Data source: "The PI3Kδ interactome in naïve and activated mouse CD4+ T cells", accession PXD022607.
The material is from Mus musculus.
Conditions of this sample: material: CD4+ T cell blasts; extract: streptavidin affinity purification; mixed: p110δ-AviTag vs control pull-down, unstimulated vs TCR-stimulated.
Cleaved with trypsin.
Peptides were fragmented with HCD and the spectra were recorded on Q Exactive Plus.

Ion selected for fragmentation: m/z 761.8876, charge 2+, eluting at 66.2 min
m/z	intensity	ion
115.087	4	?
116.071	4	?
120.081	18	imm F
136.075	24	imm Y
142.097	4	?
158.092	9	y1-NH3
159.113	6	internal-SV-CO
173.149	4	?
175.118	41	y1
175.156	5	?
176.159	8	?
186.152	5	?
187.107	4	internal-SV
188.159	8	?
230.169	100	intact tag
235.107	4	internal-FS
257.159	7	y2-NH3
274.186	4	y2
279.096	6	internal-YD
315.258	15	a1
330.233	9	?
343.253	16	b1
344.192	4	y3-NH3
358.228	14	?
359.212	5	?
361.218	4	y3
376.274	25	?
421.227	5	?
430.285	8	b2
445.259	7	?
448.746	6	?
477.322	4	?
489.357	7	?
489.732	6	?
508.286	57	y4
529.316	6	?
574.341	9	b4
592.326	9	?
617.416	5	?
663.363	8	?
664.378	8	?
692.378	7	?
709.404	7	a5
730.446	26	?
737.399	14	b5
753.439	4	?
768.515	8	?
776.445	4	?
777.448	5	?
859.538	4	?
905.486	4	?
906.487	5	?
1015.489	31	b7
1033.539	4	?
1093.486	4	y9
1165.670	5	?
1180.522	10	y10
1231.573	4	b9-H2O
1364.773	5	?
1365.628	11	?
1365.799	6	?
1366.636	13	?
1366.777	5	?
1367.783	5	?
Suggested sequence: (+229.16)-LSSGYYDFSVR
Match confidence: very strong
PTMs: a TMT 6/10/11-plex tag on the N-terminus; Formula: C67[13C]4H104N15[15N]O21; Monoisotopic mass: 1521.7666 Da; Mass error: -3.9 ppm; From protein: Dolichyl-diphosphooligosaccharide--protein glycosyltransferase subunit 2 (Rpn2, Q9DBG6); Protein positions: 341-351; Organism: Mus musculus; Residues the ladder does not order: S3-G4, Y6-D7